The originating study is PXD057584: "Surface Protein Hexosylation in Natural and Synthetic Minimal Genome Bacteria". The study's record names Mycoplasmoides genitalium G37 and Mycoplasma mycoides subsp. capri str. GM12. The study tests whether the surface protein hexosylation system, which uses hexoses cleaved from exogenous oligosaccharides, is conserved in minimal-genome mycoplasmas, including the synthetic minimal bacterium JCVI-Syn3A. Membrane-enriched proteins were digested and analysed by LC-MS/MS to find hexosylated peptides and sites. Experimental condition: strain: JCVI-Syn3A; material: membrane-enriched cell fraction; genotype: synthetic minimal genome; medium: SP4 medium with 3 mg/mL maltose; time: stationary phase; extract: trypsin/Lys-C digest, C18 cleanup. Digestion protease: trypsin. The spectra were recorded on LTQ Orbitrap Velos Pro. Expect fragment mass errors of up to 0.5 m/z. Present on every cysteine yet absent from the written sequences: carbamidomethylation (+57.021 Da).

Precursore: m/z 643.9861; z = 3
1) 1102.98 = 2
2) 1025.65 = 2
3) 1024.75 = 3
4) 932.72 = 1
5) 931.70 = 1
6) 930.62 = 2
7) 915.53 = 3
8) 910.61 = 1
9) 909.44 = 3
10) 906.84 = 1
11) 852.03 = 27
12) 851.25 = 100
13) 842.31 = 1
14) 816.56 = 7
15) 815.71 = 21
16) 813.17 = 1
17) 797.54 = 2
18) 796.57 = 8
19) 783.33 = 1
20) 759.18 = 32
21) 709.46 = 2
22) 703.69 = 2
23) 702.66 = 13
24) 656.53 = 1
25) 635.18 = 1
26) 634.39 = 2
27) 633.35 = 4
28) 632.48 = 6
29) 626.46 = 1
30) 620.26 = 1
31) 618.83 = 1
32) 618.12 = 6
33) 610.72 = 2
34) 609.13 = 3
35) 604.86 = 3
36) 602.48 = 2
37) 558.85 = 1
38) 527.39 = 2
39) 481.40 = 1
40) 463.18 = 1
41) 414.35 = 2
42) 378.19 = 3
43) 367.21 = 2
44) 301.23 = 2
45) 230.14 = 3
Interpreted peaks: {"y12 2+": 702.66, "y13 2+": 759.18, "y14 2+": 815.71, "y15 2+": 851.25, "b2": 230.14, "b3": 301.23, "b4": 414.35, "b9": 915.53, "b8-H2O": 796.57, "b8-H2O isotope": 797.54}
Top candidate: TQALLEASTDEFKEYGK
Conf.: 99%
Also possible: none
Modifications: none | Molecular formula: C85H132N20O31 | Precursor mass error: -0.1 ppm | Matched intensity: 65% | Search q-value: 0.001 | Precursor neutral mass: 1928.936 Da